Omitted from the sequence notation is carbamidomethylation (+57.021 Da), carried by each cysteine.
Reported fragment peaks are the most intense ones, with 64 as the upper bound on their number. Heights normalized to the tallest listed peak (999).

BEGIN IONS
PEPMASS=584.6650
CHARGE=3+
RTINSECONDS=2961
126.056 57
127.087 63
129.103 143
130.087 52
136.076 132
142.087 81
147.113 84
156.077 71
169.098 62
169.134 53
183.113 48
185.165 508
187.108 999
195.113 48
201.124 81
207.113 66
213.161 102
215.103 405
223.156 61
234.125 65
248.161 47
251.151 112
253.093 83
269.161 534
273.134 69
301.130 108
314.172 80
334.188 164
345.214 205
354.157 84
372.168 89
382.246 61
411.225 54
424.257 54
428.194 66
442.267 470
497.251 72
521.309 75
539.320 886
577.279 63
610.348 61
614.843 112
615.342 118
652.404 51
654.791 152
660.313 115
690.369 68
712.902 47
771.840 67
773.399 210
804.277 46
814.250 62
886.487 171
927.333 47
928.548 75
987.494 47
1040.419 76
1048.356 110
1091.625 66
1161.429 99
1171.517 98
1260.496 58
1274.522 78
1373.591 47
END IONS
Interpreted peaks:
- 129.103: y1-H2O
- 130.087: y1-NH3
- 136.076: imm Y
- 147.113: y1
- 185.165: internal-VI-CO
- 187.108: a2
- 195.113: internal-PP
- 213.161: internal-VI
- 215.103: b2
- 248.161: y2
- 273.134: internal-HY-CO
- 301.130: internal-HY
- 334.188: internal-PVH
- 345.214: y3
- 424.257: y4-H2O
- 442.267: y4
- 497.251: internal-PVHY
- 521.309: y5-H2O
- 539.320: y5
- 577.279: internal-HYYL
- 614.843: y10(2+)
- 615.342: y10(2+)+i
- 652.404: y6
- 660.313: internal-PVHYY
- 712.902: y12(2+)
- 773.399: internal-PVHYYL
- 928.548: y8
- 987.494: b8
- 1091.625: y9
Plausible peptides:
1. DVIPVHYYLIPPPTK | 0.99
Mods: none; Monoisotopic mass: 1750.9658 Da; Share of listed intensity explained: 64%; Bond coverage: 12 of 14; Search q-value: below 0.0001; Source protein: Tripeptidyl-peptidase 2 (Tpp2, Q64514); Species: Mus musculus; Stretches of unproven order: D1-V2, P4-V5

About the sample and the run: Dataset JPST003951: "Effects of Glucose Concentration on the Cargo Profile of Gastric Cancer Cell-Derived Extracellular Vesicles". Material from Mus musculus was analysed. Sample details: strain: GAN-KP gastric cancer cells; material: extracellular vesicles from conditioned medium. Digestion was done with trypsin. Run on Q Exactive.